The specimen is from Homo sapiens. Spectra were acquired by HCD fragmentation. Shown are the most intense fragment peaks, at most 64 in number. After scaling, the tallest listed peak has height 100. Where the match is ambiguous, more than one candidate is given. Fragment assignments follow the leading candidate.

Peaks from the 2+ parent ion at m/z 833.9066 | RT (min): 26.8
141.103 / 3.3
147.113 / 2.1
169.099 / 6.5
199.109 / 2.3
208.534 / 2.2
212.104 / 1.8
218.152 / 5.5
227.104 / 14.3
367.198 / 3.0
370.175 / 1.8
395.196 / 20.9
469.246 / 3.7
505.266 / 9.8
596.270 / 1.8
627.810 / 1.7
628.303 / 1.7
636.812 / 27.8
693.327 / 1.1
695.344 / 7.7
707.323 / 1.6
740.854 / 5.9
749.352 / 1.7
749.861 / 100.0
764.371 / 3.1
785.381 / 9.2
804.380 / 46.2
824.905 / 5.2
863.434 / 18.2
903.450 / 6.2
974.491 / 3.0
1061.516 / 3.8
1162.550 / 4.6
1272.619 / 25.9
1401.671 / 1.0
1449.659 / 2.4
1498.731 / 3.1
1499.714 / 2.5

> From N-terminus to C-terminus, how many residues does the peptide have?
The peptide has 17 residues.

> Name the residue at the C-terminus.
K, lysine.

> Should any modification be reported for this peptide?
No, none to report.

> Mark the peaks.
y15²⁺ (749.861); y8 (804.380); y13²⁺ (636.812); y13 (1272.619); b4 (395.196); b9 (863.434); internal PE (227.104); y5 (505.266); y16²⁺ (785.381); b2 (169.099); y9 (903.450); y15-H2O²⁺ (740.854); y2 (218.152); parent-H2O²⁺ (824.905); b12 (1162.550); y11 (1061.516); internal PNSAV (469.246); a2 (141.103); b8 (764.371); a4 (367.198); y10 (974.491); b15 (1449.659); internal PE-CO (199.109); y1 (147.113); internal PN (212.104); internal PEPNSA (596.270); internal PNSA (370.175); y13-H2O²⁺ (627.810); y13-NH3²⁺ (628.303); y7 (707.323); b7 (693.327); y14 (1401.671)

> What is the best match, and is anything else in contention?
PAPEPNSAVPSDGTEAK, 0.99

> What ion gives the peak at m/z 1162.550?
That peak, m/z 1162.550, is b12: the first 12 residues (PAPEPNSAVPSD), charge 1+.